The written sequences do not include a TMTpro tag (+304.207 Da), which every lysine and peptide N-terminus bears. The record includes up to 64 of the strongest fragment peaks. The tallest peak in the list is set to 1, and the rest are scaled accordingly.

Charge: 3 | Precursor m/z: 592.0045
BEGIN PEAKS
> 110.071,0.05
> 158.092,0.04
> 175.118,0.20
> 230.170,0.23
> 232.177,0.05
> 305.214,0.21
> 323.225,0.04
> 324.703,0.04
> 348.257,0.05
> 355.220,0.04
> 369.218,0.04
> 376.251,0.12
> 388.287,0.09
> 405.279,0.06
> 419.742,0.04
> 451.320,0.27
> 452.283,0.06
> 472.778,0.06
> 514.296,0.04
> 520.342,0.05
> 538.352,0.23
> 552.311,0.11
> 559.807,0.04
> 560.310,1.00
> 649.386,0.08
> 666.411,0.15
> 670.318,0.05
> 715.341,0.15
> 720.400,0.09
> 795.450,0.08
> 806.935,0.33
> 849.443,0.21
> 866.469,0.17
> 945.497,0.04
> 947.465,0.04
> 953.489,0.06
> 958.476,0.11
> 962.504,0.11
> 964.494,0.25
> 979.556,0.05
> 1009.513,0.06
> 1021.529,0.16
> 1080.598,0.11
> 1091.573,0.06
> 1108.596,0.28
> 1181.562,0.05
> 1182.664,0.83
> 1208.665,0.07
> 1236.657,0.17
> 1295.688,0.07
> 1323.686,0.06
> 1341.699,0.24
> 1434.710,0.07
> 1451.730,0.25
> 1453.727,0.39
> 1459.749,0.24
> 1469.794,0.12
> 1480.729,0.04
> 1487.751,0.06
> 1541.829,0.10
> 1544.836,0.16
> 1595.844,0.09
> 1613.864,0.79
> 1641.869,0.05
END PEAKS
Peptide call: FREELEQSK
How sure: 0.99
Modifications: only the fixed ones | Explained intensity: 26% | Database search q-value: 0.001 | From protein: Nuclear mitotic apparatus protein 1 (Numa1, E9Q7G0) | Observed mass: 1772.992 Da
Annotated peaks:
ion	m/z
cleaved tag	305.214
y3-H2O++	324.703
b3++	369.218
y1	451.320
b1	452.283
y2-H2O	520.342
y2	538.352
y3-NH3	649.386
y3	666.411
b3-NH3	720.400
y4	795.450
b4-NH3	849.443
b4	866.469
b5	979.556
a6	1080.598
b6-NH3	1091.573
b6	1108.596
a7	1208.665
b7	1236.657
a8	1295.688
b8	1323.686

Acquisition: The sample derives from Mus musculus. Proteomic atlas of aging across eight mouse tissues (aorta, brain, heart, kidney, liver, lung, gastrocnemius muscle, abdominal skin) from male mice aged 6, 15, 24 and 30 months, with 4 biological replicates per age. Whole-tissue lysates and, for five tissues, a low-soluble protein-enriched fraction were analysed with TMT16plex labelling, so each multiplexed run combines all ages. The sample: strain: C57BL/6J; genotype: wild type; mixed in run: ages 6, 15, 24 and 30 months. enzyme=trypsin. Acquisition was done on Orbitrap Fusion Lumos.